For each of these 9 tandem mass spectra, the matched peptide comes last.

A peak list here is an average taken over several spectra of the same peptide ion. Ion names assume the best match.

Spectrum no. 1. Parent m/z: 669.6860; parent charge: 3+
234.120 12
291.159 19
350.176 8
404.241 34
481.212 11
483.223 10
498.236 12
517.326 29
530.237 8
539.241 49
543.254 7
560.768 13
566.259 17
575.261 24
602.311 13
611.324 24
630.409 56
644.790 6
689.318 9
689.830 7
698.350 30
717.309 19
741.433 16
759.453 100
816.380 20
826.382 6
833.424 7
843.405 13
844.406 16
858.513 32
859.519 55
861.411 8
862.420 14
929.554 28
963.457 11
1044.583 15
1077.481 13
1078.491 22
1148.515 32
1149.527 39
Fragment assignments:
291.159,y3
350.176,b6++
404.241,y4
481.212,b4-H2O
517.326,y5
566.259,b10-H2O++
575.261,b10++
630.409,y6
689.318,b12++
689.830,y13-NH3++
698.350,y13++
741.433,y7-H2O
759.453,y7
844.406,b7-H2O
858.513,y8
862.420,b7
929.554,y9
963.457,b8
1044.583,y10
1078.491,b9
1149.527,b10
Shortlist:
1. N[+0.9840]FVHLSYTDAVELLLGSK (almost certain, 99%)
Theoretical neutral mass: 2006.0361 Da
Matched intensity: 62%
Cleavages seen: 11 of 17

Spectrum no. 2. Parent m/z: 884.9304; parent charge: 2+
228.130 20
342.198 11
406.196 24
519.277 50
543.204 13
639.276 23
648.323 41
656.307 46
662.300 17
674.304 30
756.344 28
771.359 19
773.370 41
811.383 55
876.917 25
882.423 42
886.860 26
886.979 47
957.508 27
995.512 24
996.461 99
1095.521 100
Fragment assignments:
228.130,b2
406.196,y4
519.277,y5
543.204,b5-H2O
648.323,y6
674.304,b6
756.344,b7-NH3
771.359,y14++
773.370,b7
811.383,y7
882.423,y8
996.461,y9
1095.521,y10
Shortlist:
1. LNMDSIVNAYEISGSR (almost certain, 99%)
Theoretical neutral mass: 1767.8461 Da
Matched intensity: 70%
Cleavages seen: 8 of 15

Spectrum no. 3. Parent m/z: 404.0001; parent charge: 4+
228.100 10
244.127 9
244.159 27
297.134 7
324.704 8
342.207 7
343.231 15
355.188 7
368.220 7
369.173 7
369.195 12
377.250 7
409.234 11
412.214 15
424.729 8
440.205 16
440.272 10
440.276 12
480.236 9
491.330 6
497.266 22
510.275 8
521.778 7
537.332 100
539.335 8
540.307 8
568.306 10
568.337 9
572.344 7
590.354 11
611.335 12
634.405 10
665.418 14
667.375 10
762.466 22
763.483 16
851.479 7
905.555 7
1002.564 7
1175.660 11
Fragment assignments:
244.159,y2
324.704,y6-NH3++
343.231,y3
355.188,int. KPE
368.220,int. AAPK
369.173,int. PEAA
440.205,int. PEAAA
440.276,y4
537.332,y5
665.418,y6
762.466,y7
851.479,b9
1175.660,y12
Shortlist:
1. LVKPEAAAAPKPPVPK (highly likely, 90%)
Theoretical neutral mass: 1611.9712 Da
Matched intensity: 49%
Cleavages seen: 7 of 15

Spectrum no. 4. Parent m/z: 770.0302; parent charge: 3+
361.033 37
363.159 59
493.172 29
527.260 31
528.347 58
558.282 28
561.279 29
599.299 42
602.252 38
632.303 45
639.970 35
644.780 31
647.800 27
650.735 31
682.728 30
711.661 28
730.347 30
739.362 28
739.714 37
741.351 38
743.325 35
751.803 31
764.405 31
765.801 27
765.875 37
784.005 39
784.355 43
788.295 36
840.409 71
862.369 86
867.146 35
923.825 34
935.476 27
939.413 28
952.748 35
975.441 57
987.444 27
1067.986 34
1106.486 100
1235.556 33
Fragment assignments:
363.159,int. YAQ
561.279,y5
632.303,y6
644.780,y12-NH3++
741.351,b8
784.355,y14++
840.409,b9
862.369,y8
939.413,y17-H2O++
975.441,y9
1106.486,y10
Shortlist:
1. NLGAGDVNVYAQMIDDAEGLDK (highly likely, 90%)
Theoretical neutral mass: 2307.0689 Da
Matched intensity: 38%
Cleavages seen: 7 of 21

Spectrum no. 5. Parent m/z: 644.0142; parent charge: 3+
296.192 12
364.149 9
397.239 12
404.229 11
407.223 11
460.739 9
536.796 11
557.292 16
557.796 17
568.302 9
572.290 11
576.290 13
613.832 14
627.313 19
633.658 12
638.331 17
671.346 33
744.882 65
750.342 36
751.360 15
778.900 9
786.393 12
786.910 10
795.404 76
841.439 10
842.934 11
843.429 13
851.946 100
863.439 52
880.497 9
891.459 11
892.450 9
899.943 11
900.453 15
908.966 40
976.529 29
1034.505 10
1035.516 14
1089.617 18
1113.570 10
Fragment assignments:
364.149,int. TFD
557.292,y10++
557.796,y10++ iso1
568.302,y15+++
572.290,b5-NH3
576.290,y5
613.832,y11++
638.331,precursor-NH3+++
671.346,y12++
744.882,y13++
750.342,y7
786.393,y14-H2O++
795.404,y14++
842.934,y15-H2O++
843.429,y15-NH3++
851.946,y15++
863.439,y8
892.450,b16++
899.943,y16-H2O++
900.453,y16-NH3++
908.966,y16++
976.529,y9
1113.570,y10
Shortlist:
1. LNLTFDLHILSSGDKEK (almost certain, 99%)
Theoretical neutral mass: 1929.0207 Da
Matched intensity: 75%
Cleavages seen: 12 of 16

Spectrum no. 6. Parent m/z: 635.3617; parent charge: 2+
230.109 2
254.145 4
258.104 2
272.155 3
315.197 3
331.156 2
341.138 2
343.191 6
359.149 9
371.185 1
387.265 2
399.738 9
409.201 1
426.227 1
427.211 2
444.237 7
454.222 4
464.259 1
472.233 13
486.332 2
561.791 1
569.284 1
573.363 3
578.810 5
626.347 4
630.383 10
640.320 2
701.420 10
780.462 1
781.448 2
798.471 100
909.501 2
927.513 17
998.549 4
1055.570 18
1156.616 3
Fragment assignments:
230.109,int. TGA
254.145,b3-H2O
258.104,int. GAE
272.155,b3
315.197,a4
343.191,b4
359.149,int. TGAE
387.265,y3
399.738,y8++
444.237,a5
454.222,b5-H2O
464.259,y9++
472.233,b5
486.332,y4
569.284,b6
573.363,y5
578.810,y12++
626.347,precursor-H2O++
630.383,y6
640.320,b7
701.420,y7
780.462,y8-H2O
781.448,y8-NH3
798.471,y8
909.501,y9-H2O
927.513,y9
998.549,y10
1055.570,y11
1156.616,y12
Shortlist:
1. LTGAEPAGSVLVR (almost certain, 99%)
Theoretical neutral mass: 1268.7089 Da
Matched intensity: 96%
Cleavages seen: 10 of 12

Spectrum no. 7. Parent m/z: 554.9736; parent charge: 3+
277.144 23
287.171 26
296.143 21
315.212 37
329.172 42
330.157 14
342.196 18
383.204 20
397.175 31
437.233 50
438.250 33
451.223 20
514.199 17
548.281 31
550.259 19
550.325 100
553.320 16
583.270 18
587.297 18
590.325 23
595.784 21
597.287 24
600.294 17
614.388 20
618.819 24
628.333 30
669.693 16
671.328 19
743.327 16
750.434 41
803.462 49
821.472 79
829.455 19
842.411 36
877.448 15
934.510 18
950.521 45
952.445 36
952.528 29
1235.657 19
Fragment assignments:
330.157,int. VTE
437.233,y3
550.325,y4
597.287,b6-NH3
750.434,y6
803.462,y7-H2O
821.472,y7
842.411,b8
950.521,y8
1235.657,y11
Shortlist:
1. NIVTEGVEASLIYVR (highly likely, 90%)
Theoretical neutral mass: 1661.8988 Da
Matched intensity: 40%
Cleavages seen: 6 of 14

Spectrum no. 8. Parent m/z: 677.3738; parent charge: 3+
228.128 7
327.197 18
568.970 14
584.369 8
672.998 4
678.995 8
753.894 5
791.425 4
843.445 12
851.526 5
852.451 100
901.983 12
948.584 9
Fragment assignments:
228.128,b2
327.197,b3
584.369,y5
843.445,y16-H2O++
851.526,y8
852.451,y16++
901.983,y17++
948.584,y9
Shortlist:
1. NLVPTGSEFHPGPIPILNK (highly likely, 90%)
Theoretical neutral mass: 2029.0997 Da
Matched intensity: 83%
Cleavages seen: 5 of 18

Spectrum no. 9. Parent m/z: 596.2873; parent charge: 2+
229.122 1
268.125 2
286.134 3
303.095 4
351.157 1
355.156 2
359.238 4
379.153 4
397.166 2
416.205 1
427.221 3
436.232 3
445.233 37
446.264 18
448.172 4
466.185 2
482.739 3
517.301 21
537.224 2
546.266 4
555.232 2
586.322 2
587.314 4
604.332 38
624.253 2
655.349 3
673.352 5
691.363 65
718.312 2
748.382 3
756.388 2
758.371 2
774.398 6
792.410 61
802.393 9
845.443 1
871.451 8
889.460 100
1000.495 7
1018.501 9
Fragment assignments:
268.125,int. PTS-H2O
286.134,int. PTS
303.095,b2
359.238,y3
436.232,y9-H2O++
445.233,y9++
446.264,y4
517.301,y5
586.322,y6-H2O
604.332,y6
673.352,y7-H2O
691.363,y7
774.398,y8-H2O
792.410,y8
871.451,y9-H2O
889.460,y9
1000.495,y10-H2O
1018.501,y10
Shortlist:
1. [+42.0106]-MEPTSSASIAR (almost certain, 99%)
Theoretical neutral mass: 1190.5601 Da
Matched intensity: 87%
Cleavages seen: 8 of 10

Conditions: The specimen is from Zea mays. Acquired with CID fragmentation.